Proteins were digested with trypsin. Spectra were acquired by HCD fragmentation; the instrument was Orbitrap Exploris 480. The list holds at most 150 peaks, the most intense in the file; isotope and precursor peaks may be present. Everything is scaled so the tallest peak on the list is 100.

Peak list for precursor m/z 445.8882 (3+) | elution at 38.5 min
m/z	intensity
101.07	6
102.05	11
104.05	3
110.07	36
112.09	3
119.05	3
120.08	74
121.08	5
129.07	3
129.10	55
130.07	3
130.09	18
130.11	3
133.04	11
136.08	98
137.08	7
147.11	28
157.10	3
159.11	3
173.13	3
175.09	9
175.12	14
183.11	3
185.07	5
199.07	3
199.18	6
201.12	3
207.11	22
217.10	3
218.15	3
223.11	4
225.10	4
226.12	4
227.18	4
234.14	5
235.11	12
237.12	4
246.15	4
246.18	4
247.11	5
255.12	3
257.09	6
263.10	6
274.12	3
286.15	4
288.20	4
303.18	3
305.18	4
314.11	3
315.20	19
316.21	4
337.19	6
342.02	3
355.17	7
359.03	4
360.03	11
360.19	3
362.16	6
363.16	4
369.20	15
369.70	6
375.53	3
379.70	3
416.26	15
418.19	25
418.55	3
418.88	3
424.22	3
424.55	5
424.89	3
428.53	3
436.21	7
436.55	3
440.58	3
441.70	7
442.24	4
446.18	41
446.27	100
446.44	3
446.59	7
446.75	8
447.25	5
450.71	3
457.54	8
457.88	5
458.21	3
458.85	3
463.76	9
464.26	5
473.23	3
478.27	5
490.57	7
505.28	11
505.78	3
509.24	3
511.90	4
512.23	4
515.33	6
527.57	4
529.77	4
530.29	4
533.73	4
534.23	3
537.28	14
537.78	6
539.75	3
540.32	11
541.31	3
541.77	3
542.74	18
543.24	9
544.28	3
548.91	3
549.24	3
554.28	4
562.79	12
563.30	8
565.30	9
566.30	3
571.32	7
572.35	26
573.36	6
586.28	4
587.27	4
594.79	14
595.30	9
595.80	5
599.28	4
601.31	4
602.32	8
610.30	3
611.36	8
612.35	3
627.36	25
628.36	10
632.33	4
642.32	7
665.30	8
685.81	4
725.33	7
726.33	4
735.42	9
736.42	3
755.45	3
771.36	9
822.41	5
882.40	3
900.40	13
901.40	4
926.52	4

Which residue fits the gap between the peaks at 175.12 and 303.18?
Measured gap 128.06 versus residue mass 128.06: a match to glutamine (Q).

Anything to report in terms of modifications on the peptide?
Yes, the peptide is modified: oxidation on M3.

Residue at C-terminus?
R (arginine).

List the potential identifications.
FDM(+15.99)GNKPNLQR (prob. 99%)

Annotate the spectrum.
175.12 y1, 303.18 y2, 416.26 y3, 627.36 y5, 755.45 y6, 926.52 y8, 463.76 y8^2+, 537.28 y9^2+, 594.79 y10^2+, 263.10 b2, 286.15 y2-NH3, 505.28 y9-CH4SO^2+, 562.79 y10-CH4SO^2+, 586.28 y10-NH3^2+, 235.11 a2, 424.55 parent-CH4SO^3+, 101.07 imm Q, 104.05 imm M, 112.09 imm R-NH3, 120.08 imm F, 121.08 imm F iso1, 424.89 parent-CH4SO^3+ iso1, 464.26 y8^2+ iso1, 505.78 y9-CH4SO^2+ iso1, 537.78 y9^2+ iso1, 628.36 y5 iso1
Further peaks fit a co-eluting peptide: KPGSIGAC(+57.02)SYPAK (3+), giving 147.11 y1, 218.15 y2, 315.20 y3, 540.32 b6, 565.30 y5, 725.33 y6